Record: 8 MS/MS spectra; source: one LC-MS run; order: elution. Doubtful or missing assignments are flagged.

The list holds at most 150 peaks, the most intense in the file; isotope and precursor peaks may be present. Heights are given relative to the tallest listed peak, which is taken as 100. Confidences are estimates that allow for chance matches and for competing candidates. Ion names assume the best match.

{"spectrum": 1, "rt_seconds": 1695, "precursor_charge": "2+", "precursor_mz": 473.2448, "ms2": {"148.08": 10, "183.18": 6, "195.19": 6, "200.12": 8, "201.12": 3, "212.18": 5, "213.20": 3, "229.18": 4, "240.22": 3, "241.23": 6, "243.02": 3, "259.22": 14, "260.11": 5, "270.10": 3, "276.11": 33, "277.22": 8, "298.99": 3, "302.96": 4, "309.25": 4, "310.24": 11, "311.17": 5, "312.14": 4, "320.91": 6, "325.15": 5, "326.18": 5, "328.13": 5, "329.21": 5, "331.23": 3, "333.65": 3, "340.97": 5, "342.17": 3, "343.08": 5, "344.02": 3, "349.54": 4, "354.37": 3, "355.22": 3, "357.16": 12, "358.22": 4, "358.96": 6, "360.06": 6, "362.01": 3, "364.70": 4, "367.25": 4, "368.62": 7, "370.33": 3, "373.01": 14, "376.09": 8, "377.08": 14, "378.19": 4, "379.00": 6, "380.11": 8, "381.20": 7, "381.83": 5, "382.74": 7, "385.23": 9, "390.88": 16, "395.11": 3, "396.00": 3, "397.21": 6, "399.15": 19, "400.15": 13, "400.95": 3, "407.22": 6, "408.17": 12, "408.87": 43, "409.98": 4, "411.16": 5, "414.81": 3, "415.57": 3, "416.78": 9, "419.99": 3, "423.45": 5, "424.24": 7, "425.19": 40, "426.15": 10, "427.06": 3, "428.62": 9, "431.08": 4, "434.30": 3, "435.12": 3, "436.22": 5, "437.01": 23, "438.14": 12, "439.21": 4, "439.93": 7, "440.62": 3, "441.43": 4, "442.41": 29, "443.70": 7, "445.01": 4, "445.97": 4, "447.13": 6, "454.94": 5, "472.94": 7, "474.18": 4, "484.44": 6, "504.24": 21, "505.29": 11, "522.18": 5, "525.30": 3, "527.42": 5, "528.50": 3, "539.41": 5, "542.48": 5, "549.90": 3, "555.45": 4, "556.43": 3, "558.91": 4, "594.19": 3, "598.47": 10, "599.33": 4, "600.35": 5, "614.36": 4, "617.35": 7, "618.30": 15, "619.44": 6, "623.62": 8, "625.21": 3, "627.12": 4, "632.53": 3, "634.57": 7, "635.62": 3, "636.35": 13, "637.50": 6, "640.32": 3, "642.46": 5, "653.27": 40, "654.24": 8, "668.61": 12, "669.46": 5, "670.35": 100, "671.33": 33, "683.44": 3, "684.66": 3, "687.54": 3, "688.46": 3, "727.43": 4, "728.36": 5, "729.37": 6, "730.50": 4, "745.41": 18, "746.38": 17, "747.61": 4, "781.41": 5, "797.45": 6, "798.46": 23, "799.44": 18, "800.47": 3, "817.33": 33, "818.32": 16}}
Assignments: {"148.08": "y(1)", "200.12": "b(2)", "276.11": "y(2)", "310.24": "b(3)-H2O", "407.22": "y(3)", "424.24": "b(4)-H2O", "425.19": "b(4)-NH3", "426.15": "b(4)-NH3 13C", "504.24": "y(4)", "618.30": "y(5)", "619.44": "y(5) 13C", "653.27": "b(6)-NH3", "654.24": "b(6)-NH3 13C", "670.35": "b(6)", "671.33": "b(6) 13C", "728.36": "y(6)-H2O", "746.38": "y(6)", "781.41": "b(7)-NH3", "798.46": "b(7)", "817.33": "y(7)", "818.32": "y(7) 13C"}
Matches: {"KAQNPMKE": "very high"}

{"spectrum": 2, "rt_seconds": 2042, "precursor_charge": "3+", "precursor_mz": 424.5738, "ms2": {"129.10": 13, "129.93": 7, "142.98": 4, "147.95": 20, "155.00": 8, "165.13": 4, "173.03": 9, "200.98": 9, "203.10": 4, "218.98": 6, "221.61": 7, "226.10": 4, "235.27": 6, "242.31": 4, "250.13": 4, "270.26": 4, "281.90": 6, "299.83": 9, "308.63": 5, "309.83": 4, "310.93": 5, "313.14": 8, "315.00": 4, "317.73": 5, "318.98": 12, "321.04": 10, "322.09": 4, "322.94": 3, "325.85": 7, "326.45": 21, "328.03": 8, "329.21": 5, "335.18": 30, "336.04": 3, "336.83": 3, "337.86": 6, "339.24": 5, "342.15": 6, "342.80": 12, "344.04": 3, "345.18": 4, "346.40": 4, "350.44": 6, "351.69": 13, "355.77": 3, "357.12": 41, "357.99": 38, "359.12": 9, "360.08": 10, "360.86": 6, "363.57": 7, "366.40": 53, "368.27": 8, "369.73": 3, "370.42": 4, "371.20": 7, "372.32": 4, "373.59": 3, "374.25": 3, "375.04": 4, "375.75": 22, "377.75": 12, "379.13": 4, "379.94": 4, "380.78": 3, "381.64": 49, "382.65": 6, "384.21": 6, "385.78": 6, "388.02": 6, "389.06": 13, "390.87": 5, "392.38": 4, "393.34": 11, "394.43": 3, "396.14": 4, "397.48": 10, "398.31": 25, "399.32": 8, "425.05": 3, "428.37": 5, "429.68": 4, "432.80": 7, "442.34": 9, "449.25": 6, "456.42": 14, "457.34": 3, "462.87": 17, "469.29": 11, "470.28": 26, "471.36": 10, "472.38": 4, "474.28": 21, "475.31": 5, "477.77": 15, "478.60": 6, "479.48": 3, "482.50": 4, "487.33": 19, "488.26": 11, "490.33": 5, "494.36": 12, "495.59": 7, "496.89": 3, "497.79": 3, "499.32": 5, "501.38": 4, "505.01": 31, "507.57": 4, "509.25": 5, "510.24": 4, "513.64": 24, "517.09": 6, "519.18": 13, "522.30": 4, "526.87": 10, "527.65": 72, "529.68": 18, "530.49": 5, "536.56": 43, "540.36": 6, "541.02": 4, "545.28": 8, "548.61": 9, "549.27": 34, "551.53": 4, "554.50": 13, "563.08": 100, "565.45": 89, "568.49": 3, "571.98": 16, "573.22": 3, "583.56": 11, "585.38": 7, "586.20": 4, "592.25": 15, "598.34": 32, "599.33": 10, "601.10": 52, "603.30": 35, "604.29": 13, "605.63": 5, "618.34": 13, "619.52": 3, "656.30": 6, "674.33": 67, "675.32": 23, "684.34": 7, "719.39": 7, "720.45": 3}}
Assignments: {"147.95": "y(1)", "173.03": "a(2)", "200.98": "b(2) or y(2)-H2O", "299.83": "b(5)++", "335.18": "b(6)++", "357.12": "b(3)", "470.28": "b(4)", "471.36": "b(4) 13C", "474.28": "y(4)", "475.31": "y(4) 13C", "477.77": "b(8)++", "527.65": "b(9)++", "536.56": "y(9)++", "563.08": "b(10)++", "598.34": "b(5)", "599.33": "b(5) 13C", "601.10": "y(10)++", "603.30": "y(5)", "604.29": "y(5) 13C", "674.33": "y(6)", "675.32": "y(6) 13C"}
Matches: {"AERIKAERVAE": "very high"}

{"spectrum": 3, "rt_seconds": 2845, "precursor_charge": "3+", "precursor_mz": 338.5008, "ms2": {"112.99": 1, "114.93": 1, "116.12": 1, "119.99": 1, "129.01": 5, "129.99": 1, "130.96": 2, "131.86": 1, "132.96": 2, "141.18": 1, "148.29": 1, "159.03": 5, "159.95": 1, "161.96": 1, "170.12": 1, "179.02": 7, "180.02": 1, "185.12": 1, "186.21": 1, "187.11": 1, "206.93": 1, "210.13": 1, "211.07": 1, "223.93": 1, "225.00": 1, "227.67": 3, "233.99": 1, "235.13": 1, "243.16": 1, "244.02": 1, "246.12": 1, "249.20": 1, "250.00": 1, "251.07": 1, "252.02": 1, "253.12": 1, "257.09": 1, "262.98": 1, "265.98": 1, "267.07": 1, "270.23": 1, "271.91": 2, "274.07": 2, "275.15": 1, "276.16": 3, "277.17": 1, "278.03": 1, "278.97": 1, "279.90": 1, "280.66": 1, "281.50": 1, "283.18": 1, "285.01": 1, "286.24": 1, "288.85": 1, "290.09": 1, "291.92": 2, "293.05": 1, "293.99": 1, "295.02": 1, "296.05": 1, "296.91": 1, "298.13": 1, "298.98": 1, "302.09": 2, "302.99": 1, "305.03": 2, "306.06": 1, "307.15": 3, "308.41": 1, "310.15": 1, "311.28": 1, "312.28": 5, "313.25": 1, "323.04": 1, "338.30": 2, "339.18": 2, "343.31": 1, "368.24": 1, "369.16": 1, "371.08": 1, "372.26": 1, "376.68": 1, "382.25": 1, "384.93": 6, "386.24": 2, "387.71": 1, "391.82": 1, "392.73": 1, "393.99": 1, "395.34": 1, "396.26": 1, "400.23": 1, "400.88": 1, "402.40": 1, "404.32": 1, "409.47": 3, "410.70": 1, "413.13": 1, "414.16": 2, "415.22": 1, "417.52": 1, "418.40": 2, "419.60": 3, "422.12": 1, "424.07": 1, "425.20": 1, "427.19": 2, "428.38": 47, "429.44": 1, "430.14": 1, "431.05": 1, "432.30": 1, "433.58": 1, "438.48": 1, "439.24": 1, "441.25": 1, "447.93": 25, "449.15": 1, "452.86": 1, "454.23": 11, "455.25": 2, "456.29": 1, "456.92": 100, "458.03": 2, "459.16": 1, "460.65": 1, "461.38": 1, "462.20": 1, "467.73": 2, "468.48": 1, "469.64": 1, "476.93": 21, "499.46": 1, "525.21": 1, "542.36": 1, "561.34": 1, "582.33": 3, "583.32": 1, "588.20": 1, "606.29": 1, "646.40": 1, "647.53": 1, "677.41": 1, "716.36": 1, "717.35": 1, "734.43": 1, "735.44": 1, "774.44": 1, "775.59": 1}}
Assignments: {"179.02": "y(1)", "227.67": "y(3)++", "291.92": "y(4)++", "307.15": "y(2)", "384.93": "y(5)++", "414.16": "b(4)-H2O", "415.22": "b(4)-H2O 13C", "428.38": "y(6)++", "447.93": "y(7)-H2O++", "454.23": "y(3)", "455.25": "y(3) 13C", "456.92": "y(7)++", "582.33": "y(4)", "583.32": "y(4) 13C"}
Matches: {"TGSWKFKC[Carbamidomethyl]": "very high"}

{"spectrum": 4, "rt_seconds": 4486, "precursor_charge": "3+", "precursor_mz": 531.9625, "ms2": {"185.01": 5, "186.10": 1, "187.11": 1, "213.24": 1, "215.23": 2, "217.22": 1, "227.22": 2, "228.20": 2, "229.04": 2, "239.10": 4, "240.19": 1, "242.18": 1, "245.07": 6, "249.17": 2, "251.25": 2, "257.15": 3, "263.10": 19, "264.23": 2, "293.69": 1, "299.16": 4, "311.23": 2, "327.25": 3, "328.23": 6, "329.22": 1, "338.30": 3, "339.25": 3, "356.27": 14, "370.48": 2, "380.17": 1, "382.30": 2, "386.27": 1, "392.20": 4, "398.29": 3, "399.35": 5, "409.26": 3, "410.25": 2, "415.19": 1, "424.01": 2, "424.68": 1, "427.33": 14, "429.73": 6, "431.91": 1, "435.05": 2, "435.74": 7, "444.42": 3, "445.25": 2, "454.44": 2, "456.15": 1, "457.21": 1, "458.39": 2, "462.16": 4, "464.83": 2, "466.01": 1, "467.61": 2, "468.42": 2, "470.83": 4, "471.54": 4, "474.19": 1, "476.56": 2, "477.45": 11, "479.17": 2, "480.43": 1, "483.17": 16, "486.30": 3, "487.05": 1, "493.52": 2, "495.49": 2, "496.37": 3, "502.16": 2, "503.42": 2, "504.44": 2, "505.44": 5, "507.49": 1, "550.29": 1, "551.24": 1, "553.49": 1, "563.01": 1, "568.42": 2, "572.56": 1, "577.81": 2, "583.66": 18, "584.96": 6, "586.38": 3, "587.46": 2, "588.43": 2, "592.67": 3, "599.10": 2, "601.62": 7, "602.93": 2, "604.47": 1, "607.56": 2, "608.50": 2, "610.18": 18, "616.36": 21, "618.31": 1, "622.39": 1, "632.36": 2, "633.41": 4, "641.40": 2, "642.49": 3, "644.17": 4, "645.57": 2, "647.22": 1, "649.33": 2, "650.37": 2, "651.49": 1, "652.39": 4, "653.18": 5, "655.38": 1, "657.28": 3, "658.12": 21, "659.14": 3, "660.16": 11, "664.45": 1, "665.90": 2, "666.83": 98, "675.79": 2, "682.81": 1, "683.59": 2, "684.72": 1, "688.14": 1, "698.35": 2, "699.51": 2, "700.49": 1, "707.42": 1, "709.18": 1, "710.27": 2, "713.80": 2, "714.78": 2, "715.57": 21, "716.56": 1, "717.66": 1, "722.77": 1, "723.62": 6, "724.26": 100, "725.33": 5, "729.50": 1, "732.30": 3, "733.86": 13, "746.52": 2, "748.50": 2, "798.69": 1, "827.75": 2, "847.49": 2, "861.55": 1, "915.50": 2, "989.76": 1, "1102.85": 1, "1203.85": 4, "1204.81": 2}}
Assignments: none made
Matches: unassigned

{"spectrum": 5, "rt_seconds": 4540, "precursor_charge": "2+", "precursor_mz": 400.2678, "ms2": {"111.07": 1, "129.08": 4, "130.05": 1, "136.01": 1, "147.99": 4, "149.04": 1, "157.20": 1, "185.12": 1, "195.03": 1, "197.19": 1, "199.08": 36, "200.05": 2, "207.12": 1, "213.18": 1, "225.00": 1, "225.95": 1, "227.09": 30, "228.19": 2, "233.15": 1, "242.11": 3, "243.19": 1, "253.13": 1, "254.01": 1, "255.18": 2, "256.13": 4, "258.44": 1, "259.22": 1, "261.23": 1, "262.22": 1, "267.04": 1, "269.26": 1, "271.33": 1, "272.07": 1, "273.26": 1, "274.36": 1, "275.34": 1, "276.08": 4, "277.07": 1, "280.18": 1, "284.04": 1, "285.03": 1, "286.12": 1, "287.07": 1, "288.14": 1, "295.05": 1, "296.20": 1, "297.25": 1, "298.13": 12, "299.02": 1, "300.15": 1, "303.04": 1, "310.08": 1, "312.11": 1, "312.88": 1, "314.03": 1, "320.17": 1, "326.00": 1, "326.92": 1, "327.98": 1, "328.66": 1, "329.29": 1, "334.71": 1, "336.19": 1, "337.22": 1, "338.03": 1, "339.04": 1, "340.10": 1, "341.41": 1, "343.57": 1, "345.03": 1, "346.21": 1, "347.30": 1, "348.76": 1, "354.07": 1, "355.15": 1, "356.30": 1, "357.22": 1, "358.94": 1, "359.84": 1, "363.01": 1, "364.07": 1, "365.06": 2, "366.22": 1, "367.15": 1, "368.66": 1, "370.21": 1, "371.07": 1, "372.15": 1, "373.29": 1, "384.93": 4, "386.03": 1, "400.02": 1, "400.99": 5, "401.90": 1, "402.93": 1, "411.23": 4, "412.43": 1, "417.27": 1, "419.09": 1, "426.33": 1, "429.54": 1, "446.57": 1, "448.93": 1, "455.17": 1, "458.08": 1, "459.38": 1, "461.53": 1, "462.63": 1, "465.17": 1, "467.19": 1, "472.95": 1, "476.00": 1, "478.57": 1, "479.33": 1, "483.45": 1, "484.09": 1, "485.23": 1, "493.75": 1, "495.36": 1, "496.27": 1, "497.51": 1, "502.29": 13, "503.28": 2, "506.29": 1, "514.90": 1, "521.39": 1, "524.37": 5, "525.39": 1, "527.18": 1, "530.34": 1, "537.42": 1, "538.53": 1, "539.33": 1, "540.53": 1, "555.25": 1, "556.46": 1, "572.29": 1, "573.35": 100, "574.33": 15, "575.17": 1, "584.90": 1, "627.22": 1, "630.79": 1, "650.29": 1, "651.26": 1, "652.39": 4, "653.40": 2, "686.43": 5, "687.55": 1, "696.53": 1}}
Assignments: {"147.99": "y(1)", "199.08": "a(2)", "227.09": "b(2)", "276.08": "y(2)", "298.13": "b(3)", "411.23": "b(4)", "412.43": "b(4) 13C", "502.29": "y(4)", "503.28": "y(4) 13C", "524.37": "b(5)", "525.39": "b(5) 13C", "573.35": "y(5)", "574.33": "y(5) 13C", "652.39": "b(6)", "653.40": "b(6) 13C", "686.43": "y(6)", "687.55": "y(6) 13C"}
Matches: {"LLAIIKE": "very high"}

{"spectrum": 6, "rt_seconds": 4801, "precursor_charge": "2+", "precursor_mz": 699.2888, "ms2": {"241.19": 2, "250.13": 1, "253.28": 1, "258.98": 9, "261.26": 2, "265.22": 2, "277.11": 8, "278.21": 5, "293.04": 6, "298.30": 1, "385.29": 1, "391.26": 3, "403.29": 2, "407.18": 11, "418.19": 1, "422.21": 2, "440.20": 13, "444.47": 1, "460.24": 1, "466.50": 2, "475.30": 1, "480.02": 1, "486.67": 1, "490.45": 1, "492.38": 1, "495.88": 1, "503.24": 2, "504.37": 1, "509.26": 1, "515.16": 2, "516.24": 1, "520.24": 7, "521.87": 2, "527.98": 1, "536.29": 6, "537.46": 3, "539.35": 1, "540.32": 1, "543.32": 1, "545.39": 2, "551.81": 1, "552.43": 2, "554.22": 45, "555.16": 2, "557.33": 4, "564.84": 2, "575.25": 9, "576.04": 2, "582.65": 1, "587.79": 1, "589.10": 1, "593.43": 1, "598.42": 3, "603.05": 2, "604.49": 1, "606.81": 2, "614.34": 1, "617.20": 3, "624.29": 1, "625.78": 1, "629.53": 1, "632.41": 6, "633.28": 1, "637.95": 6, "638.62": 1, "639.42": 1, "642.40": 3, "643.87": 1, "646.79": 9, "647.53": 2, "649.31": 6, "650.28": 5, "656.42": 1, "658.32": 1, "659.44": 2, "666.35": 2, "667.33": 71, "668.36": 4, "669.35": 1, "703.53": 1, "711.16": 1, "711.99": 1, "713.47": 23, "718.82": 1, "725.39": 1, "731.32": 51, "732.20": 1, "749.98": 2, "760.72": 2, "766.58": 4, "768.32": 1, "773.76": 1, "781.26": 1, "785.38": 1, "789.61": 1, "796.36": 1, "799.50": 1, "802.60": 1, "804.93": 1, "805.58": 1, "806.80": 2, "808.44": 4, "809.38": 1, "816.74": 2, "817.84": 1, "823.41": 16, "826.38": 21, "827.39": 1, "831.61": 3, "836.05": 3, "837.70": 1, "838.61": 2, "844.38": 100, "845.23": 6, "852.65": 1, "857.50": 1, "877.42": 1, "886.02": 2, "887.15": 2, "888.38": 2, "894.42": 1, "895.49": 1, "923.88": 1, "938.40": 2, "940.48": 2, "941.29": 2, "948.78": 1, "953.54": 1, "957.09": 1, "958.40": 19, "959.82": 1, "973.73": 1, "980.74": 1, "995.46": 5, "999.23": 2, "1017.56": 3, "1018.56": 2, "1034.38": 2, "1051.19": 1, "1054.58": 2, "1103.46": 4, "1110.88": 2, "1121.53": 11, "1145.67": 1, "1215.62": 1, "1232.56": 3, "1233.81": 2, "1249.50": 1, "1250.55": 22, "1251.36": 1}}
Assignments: {"277.11": "y(2)", "440.20": "y(3)", "536.29": "y(4)-H2O", "537.46": "y(4)-H2O 13C", "554.22": "y(4)", "555.16": "y(4) 13C", "557.33": "b(6)-H2O", "575.25": "b(6)", "649.31": "y(5)-H2O", "667.33": "y(5)", "668.36": "y(5) 13C", "731.32": "b(8)", "732.20": "b(8) 13C", "823.41": "y(7)", "826.38": "b(9)-H2O", "827.39": "b(9)-H2O 13C", "844.38": "b(9)", "845.23": "b(9) 13C", "940.48": "b(10)-H2O", "958.40": "b(10)", "995.46": "y(9)", "1103.46": "b(11)-H2O", "1121.53": "b(11)", "1232.56": "b(12)-H2O", "1250.55": "b(12)", "1251.36": "b(12) 13C"}
Matches: {"ADTDGDGVINYEE": "very high"}

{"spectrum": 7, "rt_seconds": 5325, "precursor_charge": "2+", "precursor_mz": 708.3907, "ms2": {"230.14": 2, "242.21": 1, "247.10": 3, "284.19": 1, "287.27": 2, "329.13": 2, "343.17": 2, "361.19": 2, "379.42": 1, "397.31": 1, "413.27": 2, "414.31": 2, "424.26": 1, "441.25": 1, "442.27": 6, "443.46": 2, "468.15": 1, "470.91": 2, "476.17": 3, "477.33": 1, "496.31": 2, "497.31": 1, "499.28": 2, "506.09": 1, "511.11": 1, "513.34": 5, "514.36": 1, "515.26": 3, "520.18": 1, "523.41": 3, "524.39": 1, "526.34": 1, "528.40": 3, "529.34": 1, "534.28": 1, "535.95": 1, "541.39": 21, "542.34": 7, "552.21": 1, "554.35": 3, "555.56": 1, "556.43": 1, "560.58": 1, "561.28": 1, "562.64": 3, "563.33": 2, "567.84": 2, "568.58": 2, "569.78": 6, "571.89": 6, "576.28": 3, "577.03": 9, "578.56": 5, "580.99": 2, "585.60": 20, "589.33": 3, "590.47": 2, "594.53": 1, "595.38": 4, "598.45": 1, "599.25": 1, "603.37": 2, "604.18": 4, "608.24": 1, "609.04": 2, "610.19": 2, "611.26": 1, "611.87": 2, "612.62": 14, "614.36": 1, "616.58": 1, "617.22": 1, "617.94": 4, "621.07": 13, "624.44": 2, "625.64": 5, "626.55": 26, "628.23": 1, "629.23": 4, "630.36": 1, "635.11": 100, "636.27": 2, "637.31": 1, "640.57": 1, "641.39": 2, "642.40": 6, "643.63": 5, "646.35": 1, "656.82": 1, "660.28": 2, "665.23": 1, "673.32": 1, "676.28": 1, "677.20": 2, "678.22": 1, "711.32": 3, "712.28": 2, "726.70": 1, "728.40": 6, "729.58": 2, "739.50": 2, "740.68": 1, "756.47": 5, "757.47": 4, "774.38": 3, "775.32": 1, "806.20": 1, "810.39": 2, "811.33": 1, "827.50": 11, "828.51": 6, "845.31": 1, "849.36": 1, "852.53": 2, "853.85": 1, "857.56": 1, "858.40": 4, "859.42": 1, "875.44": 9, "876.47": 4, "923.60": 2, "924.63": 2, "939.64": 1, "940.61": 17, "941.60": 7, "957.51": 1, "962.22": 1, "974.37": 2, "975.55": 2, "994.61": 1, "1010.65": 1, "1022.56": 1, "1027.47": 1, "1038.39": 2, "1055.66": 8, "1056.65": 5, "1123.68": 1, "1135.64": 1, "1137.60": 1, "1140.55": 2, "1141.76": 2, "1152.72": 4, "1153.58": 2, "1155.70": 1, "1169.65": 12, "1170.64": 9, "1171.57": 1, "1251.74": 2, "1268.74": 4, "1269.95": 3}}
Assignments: {"247.10": "y(2)", "329.13": "b(3)", "343.17": "y(3)-H2O", "414.31": "a(4)", "442.27": "b(4)", "476.17": "y(4)", "477.33": "y(4) 13C", "513.34": "a(5)", "523.41": "b(5)-H2O", "541.39": "b(5)", "542.34": "b(5) 13C", "585.60": "b(11)++", "589.33": "y(5)", "635.11": "b(12)++", "660.28": "y(6)", "756.47": "b(7)", "774.38": "y(7)", "775.32": "y(7) 13C", "827.50": "b(8)", "828.51": "b(8) 13C", "858.40": "y(8)-NH3", "859.42": "y(8)-NH3 13C", "875.44": "y(8)", "876.47": "y(8) 13C", "923.60": "b(9)-NH3", "924.63": "b(9)-NH3 13C", "940.61": "b(9)", "941.60": "b(9) 13C", "1055.66": "b(10)", "1056.65": "b(10) 13C", "1152.72": "b(11)-NH3", "1153.58": "b(11)-NH3 13C", "1169.65": "b(11)", "1170.64": "b(11) 13C", "1268.74": "b(12)"}
Matches: {"KLSLVTNALDNVE": "very high"}

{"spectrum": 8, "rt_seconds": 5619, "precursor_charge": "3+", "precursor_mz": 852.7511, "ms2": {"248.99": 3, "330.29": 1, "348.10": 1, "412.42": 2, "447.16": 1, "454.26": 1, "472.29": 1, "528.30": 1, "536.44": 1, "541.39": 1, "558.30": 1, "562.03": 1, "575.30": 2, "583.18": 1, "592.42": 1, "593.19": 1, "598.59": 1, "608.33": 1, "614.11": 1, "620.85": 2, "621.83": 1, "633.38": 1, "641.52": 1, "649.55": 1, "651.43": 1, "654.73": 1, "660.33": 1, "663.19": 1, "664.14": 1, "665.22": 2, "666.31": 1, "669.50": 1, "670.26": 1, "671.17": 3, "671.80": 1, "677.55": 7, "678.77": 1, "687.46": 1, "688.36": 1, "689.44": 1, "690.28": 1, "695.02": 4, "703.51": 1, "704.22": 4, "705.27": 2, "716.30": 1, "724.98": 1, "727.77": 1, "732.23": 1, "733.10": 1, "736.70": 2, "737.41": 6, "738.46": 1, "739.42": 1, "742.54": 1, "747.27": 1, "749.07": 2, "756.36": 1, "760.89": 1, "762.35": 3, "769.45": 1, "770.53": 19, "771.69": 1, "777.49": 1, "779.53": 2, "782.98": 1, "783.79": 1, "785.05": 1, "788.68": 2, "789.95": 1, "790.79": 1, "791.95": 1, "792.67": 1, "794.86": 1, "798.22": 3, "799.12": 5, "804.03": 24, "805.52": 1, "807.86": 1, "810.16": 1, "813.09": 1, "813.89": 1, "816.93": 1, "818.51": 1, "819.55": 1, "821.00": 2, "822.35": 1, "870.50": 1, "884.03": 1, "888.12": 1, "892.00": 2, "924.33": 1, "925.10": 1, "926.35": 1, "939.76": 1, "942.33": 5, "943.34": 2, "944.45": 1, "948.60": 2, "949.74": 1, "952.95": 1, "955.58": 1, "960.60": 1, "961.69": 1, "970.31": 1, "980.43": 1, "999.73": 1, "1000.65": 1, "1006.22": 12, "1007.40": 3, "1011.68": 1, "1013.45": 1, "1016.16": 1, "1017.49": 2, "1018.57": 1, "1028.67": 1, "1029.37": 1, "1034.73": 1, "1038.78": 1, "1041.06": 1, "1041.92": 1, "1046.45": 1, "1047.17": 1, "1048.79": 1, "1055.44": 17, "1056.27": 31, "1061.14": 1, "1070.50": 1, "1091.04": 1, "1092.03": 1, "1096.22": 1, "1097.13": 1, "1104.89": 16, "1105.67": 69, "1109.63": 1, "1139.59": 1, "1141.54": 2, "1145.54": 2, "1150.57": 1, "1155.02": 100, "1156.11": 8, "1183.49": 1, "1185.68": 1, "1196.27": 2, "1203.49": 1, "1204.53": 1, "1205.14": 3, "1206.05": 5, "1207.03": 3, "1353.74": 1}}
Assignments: {"248.99": "y(2)", "671.17": "b(18)+++", "677.55": "b(12)++", "704.22": "b(19)+++", "762.35": "b(7)-NH3", "770.53": "b(13)++", "779.53": "b(7)", "804.03": "b(22)+++", "942.33": "b(8)", "943.34": "b(8) 13C", "948.60": "b(17)++", "1006.22": "b(18)++", "1055.44": "b(19)++", "1104.89": "b(20)++", "1155.02": "b(21)++", "1205.14": "b(22)++"}
Matches: {"AQDHAQQYKLGIWGPSDDVVVTE": "very high"}

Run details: Origin (species): Schizosaccharomyces pombe OY26. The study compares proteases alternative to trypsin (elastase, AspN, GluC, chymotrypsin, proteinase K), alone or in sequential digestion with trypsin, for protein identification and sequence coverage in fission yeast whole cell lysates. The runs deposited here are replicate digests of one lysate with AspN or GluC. Experimental condition: strain: oy26; material: whole cell lysate; extract: in-gel digest with GluC. Proteins were digested with Glu-C. Mass spectrometer: LTQ Orbitrap Elite. Fragmentation method: CID. Low-resolution MS/MS; allow 0.5 m/z on fragment masses.